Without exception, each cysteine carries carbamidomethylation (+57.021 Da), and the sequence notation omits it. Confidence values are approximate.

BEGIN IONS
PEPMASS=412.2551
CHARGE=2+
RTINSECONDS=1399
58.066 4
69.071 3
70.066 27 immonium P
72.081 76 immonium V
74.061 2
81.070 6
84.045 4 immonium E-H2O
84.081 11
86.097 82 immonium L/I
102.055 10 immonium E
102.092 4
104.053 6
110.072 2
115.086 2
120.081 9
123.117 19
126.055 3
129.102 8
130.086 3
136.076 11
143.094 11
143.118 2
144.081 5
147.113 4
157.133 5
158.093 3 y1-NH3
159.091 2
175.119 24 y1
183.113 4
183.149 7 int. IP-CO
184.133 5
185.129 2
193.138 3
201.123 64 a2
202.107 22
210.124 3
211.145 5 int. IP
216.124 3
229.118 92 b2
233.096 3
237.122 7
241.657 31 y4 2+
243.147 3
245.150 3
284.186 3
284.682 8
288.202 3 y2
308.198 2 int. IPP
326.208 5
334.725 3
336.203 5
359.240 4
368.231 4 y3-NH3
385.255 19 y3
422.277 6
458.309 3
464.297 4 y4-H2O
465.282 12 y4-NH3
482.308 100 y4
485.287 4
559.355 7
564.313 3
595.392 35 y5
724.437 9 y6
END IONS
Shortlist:
- VEIPPIR, probability 99%
Chemical formula: C38H66N10O10
Calculated mass: 822.4963 Da
Error: -0.8 ppm
Share of listed intensity explained: 73%
Bonds covered: 6 of 6
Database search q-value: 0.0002
Observed mass: 822.496 Da
Cleavage: one end was not made by the enzyme
Residues the ladder does not order: none

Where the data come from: Enzymatic digestion was performed using trypsin. Instrument = Q Exactive HF; fragmentation = HCD.